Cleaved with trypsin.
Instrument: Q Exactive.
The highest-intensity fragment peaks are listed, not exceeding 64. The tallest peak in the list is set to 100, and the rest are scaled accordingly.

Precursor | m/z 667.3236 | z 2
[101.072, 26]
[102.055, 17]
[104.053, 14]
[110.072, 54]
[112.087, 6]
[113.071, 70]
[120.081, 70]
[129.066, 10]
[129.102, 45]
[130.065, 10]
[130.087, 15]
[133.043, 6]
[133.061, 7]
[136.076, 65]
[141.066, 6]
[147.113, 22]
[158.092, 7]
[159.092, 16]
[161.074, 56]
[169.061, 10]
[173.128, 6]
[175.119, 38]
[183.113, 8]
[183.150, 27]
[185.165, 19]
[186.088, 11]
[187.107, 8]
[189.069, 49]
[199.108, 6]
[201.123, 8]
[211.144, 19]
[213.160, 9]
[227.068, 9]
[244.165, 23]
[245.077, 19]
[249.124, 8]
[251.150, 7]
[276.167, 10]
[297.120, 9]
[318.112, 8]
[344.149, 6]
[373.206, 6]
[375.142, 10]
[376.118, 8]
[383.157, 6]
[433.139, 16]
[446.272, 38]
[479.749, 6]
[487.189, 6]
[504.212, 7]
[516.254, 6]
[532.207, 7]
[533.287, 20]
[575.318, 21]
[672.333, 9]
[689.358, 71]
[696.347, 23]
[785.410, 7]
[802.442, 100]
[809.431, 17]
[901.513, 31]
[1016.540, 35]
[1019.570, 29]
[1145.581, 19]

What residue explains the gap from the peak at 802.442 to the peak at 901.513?
Between the peaks lies a gap of 99.071, matching valine (V), for which the residue mass is 99.068.

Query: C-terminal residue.
The residue is arginine (R).

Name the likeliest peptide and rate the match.
- GMEDVLNEGLTR, confident

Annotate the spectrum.
y1 at 175.119, y2 at 276.167, y4 at 446.272, y5 at 575.318, y6 at 689.358, y7 at 802.442, y8 at 901.513, y9 at 1016.540, y10 at 1145.581, b2 at 189.069, b3 at 318.112, b4 at 433.139, b5 at 532.207, y1-NH3 at 158.092, y6-NH3 at 672.333, y7-NH3 at 785.410, a2 at 161.074, a5 at 504.212, internal VL-CO at 185.165, internal VL at 213.160, internal ED-H2O at 227.068, internal ED at 245.077, internal MED at 376.118, imm E at 102.055, imm M at 104.053, imm R-NH3 at 112.087
Another precursor seems to contribute: EGQPLLYPNFR [z=2] - y4 at 533.287, y5 at 696.347, y6 at 809.431, y8 at 1019.570